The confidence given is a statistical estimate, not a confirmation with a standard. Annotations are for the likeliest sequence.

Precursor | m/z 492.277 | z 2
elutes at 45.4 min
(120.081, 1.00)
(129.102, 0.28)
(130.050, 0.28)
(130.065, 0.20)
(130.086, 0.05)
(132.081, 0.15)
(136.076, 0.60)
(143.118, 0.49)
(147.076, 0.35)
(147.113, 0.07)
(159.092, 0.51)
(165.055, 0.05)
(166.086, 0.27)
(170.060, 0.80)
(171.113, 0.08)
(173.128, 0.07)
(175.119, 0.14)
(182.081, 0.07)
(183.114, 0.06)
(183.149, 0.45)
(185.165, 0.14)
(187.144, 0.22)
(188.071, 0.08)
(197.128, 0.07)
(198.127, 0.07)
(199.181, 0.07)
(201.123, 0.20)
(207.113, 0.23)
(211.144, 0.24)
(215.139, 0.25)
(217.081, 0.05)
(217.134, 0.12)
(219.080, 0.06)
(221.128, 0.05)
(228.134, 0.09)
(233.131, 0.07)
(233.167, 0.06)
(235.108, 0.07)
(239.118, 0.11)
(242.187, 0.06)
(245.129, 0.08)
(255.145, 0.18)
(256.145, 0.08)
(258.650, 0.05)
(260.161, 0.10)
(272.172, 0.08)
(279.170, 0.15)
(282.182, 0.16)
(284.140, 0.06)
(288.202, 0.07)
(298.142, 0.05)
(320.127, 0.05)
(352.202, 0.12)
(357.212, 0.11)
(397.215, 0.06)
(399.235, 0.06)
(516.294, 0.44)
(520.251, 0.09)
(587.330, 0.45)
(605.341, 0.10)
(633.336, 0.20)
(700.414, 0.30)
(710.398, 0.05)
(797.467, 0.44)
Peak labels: 120.081 is imm F | 159.092 is imm W | 175.119 is y1 | 255.145 is y2-NH3 | 256.145 is a2 | 258.650 is y4++ | 272.172 is y2 | 282.182 is int PIA | 284.140 is b2 | 399.235 is y7++ | 516.294 is y4 | 587.330 is y5 | 700.414 is y6 | 797.467 is y7
Candidate: WPIAPFPR (0.99)
Chemical formula: C50H70N12O9
Monoisotopic mass: 982.5389 Da
Cleavages seen: 6 of 7
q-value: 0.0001
Protein's organism: Mus musculus
Cleavage: one end was not made by the enzyme

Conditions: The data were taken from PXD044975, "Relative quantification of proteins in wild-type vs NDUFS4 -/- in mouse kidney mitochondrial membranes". The sample was taken from Mus musculus. Sample details: material: kidney mitochondrial membranes; genotype: Ndufs4 knockout (-/-); health: Leigh syndrome model; time: age 4-5 weeks. Digestion was done with trypsin. Data were collected with HCD fragmentation on Q Exactive HF.